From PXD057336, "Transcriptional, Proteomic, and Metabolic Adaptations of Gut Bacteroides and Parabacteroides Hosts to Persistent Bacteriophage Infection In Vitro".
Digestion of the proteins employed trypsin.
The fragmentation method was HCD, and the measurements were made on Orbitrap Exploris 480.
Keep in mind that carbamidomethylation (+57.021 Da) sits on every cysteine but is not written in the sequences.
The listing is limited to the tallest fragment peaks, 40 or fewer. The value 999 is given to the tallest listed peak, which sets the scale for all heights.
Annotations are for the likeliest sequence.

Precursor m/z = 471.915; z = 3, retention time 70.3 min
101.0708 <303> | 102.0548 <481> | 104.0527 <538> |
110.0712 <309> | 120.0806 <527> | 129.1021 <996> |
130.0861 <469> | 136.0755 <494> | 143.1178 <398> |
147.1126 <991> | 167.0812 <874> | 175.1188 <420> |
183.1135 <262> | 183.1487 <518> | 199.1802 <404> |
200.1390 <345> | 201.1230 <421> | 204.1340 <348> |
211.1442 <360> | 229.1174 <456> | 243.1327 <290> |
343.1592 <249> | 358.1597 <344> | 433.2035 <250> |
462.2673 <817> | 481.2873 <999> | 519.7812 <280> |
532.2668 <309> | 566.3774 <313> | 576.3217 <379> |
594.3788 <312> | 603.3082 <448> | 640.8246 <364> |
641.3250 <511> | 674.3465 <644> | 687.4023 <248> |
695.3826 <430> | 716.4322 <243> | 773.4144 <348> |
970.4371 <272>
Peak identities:
m/z 175.1188: y1
m/z 433.2035: y3
m/z 532.2668: y4
m/z 603.3082: y5
m/z 674.3465: y6
m/z 773.4144: y7
m/z 343.1592: b3
m/z 641.3250: b6
m/z 200.1390: a2
m/z 102.0548: immonium E
Proposed peptide: NIDNIAVAAVEER, confident, 99%
PTMs: none | Calculated mass: 1412.7260 Da | Backbone bonds with an ion: 7 of 12 | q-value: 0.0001 | Measured neutral mass: 1412.723 Da | Stretches of unproven order: N1-D3, N4-A6